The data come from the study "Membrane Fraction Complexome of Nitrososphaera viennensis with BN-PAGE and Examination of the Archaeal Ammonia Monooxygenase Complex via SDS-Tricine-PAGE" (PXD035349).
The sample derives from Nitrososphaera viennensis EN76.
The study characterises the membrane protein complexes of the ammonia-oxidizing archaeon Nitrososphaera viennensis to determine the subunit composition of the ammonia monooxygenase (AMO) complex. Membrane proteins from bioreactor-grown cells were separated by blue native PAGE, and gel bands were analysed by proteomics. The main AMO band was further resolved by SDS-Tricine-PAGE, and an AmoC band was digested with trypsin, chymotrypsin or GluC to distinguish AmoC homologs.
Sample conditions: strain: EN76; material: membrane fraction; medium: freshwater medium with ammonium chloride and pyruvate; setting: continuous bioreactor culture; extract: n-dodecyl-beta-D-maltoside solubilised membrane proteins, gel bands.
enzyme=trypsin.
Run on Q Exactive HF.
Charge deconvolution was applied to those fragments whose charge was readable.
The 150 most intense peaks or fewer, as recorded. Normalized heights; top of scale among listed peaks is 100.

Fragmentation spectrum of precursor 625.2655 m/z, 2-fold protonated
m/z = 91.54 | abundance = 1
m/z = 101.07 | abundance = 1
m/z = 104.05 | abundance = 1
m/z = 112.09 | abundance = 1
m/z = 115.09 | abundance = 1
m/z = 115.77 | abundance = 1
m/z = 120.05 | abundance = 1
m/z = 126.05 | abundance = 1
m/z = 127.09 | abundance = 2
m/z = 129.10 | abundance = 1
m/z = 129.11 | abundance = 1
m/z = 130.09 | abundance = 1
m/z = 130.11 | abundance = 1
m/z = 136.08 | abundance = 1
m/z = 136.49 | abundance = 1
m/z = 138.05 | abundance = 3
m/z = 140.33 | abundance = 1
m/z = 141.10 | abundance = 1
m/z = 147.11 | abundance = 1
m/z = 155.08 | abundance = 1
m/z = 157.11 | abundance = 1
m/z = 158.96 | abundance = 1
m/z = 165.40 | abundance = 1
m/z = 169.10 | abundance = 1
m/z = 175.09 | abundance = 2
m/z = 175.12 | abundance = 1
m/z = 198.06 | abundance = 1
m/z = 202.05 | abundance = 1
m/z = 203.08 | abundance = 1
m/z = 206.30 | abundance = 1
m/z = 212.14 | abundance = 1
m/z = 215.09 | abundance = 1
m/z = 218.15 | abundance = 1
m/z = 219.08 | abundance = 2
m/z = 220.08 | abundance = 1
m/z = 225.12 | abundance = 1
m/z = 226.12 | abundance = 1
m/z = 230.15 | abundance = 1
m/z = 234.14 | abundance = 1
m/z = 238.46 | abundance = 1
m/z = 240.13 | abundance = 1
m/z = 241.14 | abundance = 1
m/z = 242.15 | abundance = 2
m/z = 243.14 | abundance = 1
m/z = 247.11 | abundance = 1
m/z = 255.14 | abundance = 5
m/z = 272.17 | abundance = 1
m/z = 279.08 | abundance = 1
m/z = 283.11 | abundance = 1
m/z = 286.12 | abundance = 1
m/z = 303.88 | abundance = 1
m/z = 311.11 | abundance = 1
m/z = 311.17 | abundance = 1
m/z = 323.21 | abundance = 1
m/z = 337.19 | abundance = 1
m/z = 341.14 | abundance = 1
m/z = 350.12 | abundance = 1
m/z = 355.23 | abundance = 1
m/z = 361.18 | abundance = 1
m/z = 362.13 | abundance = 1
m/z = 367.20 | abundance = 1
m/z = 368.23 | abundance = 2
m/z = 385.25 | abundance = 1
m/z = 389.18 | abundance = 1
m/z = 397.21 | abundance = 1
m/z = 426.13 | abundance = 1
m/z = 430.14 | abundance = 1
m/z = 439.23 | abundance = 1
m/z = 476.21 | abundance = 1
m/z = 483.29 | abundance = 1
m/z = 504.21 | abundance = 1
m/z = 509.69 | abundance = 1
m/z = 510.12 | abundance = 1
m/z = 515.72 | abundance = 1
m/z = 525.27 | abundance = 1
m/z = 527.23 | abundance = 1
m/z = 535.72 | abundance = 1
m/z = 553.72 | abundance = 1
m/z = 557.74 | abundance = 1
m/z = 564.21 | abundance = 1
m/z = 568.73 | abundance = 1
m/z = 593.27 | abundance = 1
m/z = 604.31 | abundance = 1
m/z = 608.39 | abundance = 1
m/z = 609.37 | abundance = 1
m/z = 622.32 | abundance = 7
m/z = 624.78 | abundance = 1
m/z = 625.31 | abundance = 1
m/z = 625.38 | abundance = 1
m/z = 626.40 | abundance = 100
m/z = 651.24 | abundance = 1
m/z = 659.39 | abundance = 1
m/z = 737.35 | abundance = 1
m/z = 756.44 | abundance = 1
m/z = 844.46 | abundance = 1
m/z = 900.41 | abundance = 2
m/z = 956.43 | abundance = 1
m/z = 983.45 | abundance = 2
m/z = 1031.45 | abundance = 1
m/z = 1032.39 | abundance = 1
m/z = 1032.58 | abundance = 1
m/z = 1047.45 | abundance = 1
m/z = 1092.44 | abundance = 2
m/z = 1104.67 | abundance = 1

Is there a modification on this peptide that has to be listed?
Yes, namely oxidation on M2.

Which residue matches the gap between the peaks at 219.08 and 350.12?
Taking the difference yields 131.04, in agreement with methionine (M), residue mass 131.04.

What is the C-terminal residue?
Lysine [K].

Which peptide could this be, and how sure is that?
- AM[Oxidation]MYDPQYSK, probability 0.95
- AMM[Oxidation]YDPQYSK, probability 0.05
The site of the modification is ambiguous.

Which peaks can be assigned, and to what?
| m/z | ion |
|---|---|
| 622.32 | y5 |
| 219.08 | b2 |
| 900.41 | y7 |
| 737.35 | y6 |
| 1031.45 | y8 |
| 397.21 | y3 |
| 129.10 | y1-H2O |
| 350.12 | b3 |
| 389.18 | internal PQY |
| 147.11 | y1 |
| 155.08 | b2-CH4SO |
| 234.14 | y2 |
| 136.08 | Y immonium |
| 593.27 | p-CH4SO²⁺ |
| 476.21 | internal PQYS |
| 604.31 | y5-H2O |
| 101.07 | Q immonium |
| 286.12 | b3-CH4SO |
| 130.09 | y1-NH3 |
| 104.05 | M immonium |
| 564.21 | b5-CH4SO |
| 341.14 | internal DPQ |
| 525.27 | y4 |
| 220.08 | b2 isotope |
| 504.21 | internal YDPQ |
| 130.11 | y1-H2O isotope |

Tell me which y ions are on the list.
y1, y2, y3, y4, y5, y6, y7 and y8.

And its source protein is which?
DUF373 family protein (NVIE_017130, A0A060HR39), residues 175 to 184.